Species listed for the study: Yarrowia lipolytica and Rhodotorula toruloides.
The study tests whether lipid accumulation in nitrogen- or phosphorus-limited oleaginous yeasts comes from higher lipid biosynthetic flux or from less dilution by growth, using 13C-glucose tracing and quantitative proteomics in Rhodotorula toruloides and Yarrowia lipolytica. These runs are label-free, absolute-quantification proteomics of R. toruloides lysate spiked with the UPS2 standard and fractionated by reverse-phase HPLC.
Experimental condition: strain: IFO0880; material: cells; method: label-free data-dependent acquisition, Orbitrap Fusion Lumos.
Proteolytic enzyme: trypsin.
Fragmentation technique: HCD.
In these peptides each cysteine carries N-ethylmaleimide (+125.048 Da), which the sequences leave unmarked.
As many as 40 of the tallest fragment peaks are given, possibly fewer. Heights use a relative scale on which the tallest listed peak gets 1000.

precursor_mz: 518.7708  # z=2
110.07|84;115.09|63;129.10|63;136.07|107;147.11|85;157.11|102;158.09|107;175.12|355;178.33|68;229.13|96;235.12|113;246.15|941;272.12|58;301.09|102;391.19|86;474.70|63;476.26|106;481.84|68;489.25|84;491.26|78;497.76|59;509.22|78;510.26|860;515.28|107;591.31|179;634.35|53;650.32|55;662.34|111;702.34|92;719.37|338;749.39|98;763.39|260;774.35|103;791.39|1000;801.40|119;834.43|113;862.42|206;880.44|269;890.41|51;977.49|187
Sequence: RMVQFEAR 99%
Mods: none | Calculated mass: 1035.5284 Da | Precursor mass error: -1.3 ppm | Share of listed intensity explained: 67% | Stretches of unproven order: none
Matched peaks: 157.11: y1-H2O+, 158.09: y1-NH3+, 175.12: y1+, 229.13: y2-NH3+, 246.15: y2+, 510.26: precursor-NH3++, 515.28: b4+, 634.35: a5+, 650.32: y5+, 662.34: b5+, 749.39: y6+, 763.39: a6+, 774.35: b6-NH3+, 791.39: b6+, 834.43: a7+, 862.42: b7+, 880.44: y7+